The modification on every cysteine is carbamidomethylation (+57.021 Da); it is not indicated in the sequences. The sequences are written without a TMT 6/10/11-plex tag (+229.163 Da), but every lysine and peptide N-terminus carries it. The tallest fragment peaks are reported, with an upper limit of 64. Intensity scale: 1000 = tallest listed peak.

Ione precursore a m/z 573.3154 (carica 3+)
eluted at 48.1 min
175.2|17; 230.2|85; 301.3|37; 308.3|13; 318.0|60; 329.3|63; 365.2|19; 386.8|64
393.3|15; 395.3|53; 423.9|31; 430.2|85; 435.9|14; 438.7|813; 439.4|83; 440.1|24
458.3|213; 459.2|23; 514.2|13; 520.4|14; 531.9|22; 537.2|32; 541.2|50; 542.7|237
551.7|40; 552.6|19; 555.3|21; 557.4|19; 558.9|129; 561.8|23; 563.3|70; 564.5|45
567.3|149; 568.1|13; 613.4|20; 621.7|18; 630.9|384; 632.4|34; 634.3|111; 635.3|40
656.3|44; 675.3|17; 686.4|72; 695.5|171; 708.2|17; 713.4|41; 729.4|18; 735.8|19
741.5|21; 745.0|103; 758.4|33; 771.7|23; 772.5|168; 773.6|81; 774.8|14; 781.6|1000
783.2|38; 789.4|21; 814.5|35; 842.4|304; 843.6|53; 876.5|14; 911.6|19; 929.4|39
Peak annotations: 789.4 [y4], 395.3 [y4^2], 876.5 [y5], 438.7 [y5^2], 531.9 [y7^2], 630.9 [y9^2], 695.5 [y10^2], 329.3 [b1], 458.3 [b2], 555.3 [b3], 656.3 [b4], 713.4 [b5], 842.4 [b6], 929.4 [b7], 537.2 [b3-H2O], 301.3 [a1], 772.5 [b10^2 or y4-NH3], 567.3 [precursor-H2O^3], 459.2 [b2 13C], 843.6 [b6 13C]
Interpretation: VEPTGESPCKR 0.99
Modifications: only the fixed ones
Molecular formula: C67[13C]8H126N18[15N]2O23S
Calculated monoisotopic mass: 1716.9234 Da
Mass error: +0.5 ppm
Intensity explained: 48%
Backbone bonds with an ion: 7 of 10
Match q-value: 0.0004
Source protein: Kelch repeat protein (PAPYR_9686, A0ABQ8U7T7)
Protein positions: 89-99
Protein's organism: Paratrimastix pyriformis
Residues the ladder does not order: P8-R11

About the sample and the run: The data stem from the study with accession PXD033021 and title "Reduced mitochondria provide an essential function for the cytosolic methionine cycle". The sample analysed here came from Paratrimastix pyriformis. The sample: material: cells; tmt channels: differential centrifugation subcellular fractions (LOPIT). Protein cleavage by trypsin. Data were collected with CID fragmentation on Orbitrap Fusion. MS2 resolution: low (0.5 m/z tolerance).